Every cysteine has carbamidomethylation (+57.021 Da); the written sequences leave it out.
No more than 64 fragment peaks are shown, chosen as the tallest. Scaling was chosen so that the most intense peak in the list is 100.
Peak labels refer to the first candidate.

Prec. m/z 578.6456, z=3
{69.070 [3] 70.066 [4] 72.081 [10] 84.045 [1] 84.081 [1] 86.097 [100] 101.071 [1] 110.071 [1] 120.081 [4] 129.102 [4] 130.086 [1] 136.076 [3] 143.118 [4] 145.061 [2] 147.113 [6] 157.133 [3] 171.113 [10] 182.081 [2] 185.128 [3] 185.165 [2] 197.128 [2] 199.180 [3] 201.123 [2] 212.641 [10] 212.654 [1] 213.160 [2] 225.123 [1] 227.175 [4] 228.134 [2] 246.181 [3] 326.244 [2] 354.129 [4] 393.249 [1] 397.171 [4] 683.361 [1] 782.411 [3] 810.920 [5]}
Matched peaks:
147.113 → y1 +K
246.181 → y2 +V
393.249 → y3 +F
197.128 → y3 2+
782.411 → y14 2+
810.920 → y15 2+ +G
171.113 → b2 +IG
228.134 → b3 +G
129.102 → y1-H2O
130.086 → y1-NH3
143.118 → a2
145.061 → int(GS)
72.081 → imm V
84.081 → imm K-NH3
86.097 → imm L/I
110.071 → imm H
120.081 → imm F
136.076 → imm Y
Match: IGGSGLYHLDNLTFVK
Estimated confidence: high
Chemical formula: C80H124N20O23
Precursor mass error: +0.1 ppm
Bonds covered: 6 of 15
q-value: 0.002
Protein match: S-methyl-5'-thioadenosine phosphorylase (CNAG_00165, J9VDD8)
Observed mass: 1732.915 Da
Peptide ends: one end was not made by the enzyme

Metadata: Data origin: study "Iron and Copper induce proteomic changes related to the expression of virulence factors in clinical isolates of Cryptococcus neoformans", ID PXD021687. The analysed material came from Cryptococcus neoformans VNI. Conditions of this sample: strain: clinical isolate 2807 (VNI); material: cytoplasmic protein extract of yeast cells; medium: minimal medium. The protease used was trypsin. Instrument = Q Exactive HF.